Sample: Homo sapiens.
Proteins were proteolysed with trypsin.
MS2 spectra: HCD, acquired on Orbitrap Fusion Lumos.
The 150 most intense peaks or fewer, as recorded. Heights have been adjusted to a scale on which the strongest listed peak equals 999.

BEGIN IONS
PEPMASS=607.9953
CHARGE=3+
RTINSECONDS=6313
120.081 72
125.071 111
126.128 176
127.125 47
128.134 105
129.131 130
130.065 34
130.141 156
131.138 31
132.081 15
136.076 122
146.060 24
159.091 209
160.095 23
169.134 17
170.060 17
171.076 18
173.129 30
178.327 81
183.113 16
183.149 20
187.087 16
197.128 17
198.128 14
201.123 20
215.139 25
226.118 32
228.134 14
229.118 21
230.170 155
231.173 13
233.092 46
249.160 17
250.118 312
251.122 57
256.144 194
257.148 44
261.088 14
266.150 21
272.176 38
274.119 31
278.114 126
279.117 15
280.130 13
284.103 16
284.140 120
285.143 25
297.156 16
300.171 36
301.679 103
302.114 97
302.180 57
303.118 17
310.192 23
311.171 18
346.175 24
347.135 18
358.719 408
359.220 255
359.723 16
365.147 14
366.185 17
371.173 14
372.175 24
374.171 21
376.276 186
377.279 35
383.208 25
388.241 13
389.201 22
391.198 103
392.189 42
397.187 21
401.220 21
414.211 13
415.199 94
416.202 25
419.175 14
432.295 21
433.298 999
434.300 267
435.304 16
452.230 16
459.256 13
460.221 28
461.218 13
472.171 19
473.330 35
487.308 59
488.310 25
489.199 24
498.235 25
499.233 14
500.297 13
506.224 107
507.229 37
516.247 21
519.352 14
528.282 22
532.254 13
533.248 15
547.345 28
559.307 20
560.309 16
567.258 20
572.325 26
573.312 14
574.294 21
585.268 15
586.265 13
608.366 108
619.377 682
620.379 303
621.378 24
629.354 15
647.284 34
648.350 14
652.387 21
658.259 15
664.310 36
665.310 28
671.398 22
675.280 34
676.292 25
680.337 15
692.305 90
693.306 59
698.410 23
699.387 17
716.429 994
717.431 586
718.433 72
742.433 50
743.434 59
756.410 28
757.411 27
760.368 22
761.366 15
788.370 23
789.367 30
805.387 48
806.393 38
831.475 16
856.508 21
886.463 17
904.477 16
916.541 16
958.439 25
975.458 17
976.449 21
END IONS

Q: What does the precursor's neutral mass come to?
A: Neutral mass = 3 × (m/z − 1.00728) = 1820.964 Da.

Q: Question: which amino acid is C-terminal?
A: Lysine (K)

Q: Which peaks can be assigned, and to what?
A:
mz,ion
376.276,y1
433.298,y2
619.377,y3
310.192,y3(2+)
716.429,y4
358.719,y4(2+)
916.541,y6
278.114,b2
391.198,b3
506.224,b4
692.305,b5
805.387,b6
301.679,y3-NH3(2+)
500.297,y7-H2O(2+)
261.088,b2-NH3
374.171,b3-NH3
489.199,b4-NH3
675.280,b5-NH3
788.370,b6-NH3
975.458,b8-H2O
976.449,b8-NH3
250.118,a2
664.310,a5
173.129,internal-SI-CO
183.113,internal-SI-H2O
197.128,internal-LT-H2O
201.123,internal-SI
215.139,internal-LT
229.118,internal-LD
256.144,internal-PW-CO
272.176,internal-WL-CO
274.119,internal-DW-CO
284.140,internal-PW
300.171,internal-WL
302.114,internal-DW
383.208,internal-WLT-H2O
401.220,internal-WLT
415.199,internal-LDW
516.247,internal-DWLT
528.282,internal-LDWL
136.076,Y immonium
159.091,W immonium
230.170,whole tag
126.128,tag reporter
127.125,tag reporter
128.134,tag reporter
129.131,tag reporter
130.141,tag reporter
131.138,tag reporter
160.095,W immonium 13C
231.173,whole tag 13C
251.122,a2 13C
257.148,internal-PW-CO 13C
279.117,b2 13C
285.143,internal-PW 13C
302.180,y3-NH3(2+) 13C
303.118,internal-DW 13C
359.220,y4(2+) 13C
359.723,y4(2+) 13C2
377.279,y1 13C
416.202,internal-LDW 13C
434.300,y2 13C
435.304,y2 13C2
507.229,b4 13C
620.379,y3 13C
621.378,y3 13C2
665.310,a5 13C
693.306,b5 13C
717.431,y4 13C
718.433,y4 13C2
806.393,b6 13C

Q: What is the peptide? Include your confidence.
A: NYLDWLTSIPWGK(tmt) [firm, 99%]